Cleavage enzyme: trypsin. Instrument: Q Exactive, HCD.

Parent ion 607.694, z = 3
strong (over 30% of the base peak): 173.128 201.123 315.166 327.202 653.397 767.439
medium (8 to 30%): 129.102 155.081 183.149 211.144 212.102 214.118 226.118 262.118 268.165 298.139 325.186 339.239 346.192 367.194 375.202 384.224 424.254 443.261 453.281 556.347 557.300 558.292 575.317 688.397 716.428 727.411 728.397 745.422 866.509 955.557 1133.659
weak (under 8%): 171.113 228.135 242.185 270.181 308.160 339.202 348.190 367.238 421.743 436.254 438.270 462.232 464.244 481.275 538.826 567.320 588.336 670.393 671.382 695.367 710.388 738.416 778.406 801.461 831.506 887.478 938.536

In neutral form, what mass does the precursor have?
A neutral mass of 1820.060 Da follows from (m/z − 1.00728) × 3.

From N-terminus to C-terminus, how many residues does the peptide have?
Length: 17 residues.

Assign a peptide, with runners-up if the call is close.
1. TVFNLLGPLVNPLKPQA, probability 99%

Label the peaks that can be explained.
y6 at 653.397 | y3 at 315.166 | a2 at 173.128 | y6(2+) at 327.202 | y7 at 767.439 | b2 at 201.123 | int(PLK) at 339.239 | y4 at 443.261 | int(FN) at 262.118 | int(NPL) at 325.186 | b7-17 at 728.397 | int(NPLK) at 453.281 | int(PQ) at 226.118 | int(PL-28) at 183.149 | b5 at 575.317 | int(FNL) at 375.202 | b7 at 745.422 | int(PL) at 211.144 | b6 at 688.397 | int(LGP) at 268.165 | b7-18 at 727.411 | int(VN) at 214.118 | int(PLVN) at 424.254 | y3-17 at 298.139 | b9 at 955.557 | y11 at 1133.659 | y8 at 866.509 | y5 at 556.347 | y7(2+) at 384.224 | b5-17 at 558.292 | int(NP) at 212.102 | int(GP) at 155.081 | b6-18 at 670.393 | b9-17 at 938.536 | b6-17 at 671.382 | b4 at 462.232 | y10(2+) at 538.826 | int(LG) at 171.113 | int(LK) at 242.185 | int(NL) at 228.135 | b3 at 348.190

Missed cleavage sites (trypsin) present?
The peptide contains none.

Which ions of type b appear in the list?
b2, b3, b4, b5, b6, b7 and b9.

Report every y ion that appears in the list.
y3, y4, y5, y6, y7, y8, y10 and y11.

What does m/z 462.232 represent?
At m/z 462.232: b4, corresponding to the first 4 residues (TVFN), charge 1+.